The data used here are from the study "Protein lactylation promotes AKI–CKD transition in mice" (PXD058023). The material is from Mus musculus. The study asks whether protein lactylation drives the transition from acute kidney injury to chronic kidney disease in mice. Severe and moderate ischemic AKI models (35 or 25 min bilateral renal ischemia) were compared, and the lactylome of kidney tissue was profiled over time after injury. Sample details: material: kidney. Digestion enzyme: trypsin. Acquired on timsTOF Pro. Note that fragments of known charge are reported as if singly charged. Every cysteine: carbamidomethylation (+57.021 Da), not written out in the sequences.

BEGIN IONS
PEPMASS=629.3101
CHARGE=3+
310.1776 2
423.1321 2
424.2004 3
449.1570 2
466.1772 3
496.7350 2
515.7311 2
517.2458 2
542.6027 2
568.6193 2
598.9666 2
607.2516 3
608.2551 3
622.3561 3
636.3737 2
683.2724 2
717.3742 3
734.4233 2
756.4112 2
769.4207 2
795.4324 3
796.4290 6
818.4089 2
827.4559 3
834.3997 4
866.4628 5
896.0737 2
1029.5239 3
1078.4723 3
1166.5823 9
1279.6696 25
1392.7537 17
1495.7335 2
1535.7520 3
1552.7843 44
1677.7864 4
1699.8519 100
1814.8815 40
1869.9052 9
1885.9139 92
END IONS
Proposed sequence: ADFCIIHYAGK[hydroxyisobutyryl]VDYK
Estimated confidence: leaning
Next best: n/a
Neutral mass: 1884.908 Da
Ion assignments: y2+ 310.1776, y6+ 795.4324, y7+ 866.4628, y8+ 1029.5239, y9+ 1166.5823, y10+ 1279.6696, y11+ 1392.7537, y12+ 1552.7843, y13+ 1699.8519, y14+ 1814.8815, b5+ 607.2516, y12-NH3+ 1535.7520, precursor+ 1885.9139, internal DFC 423.1321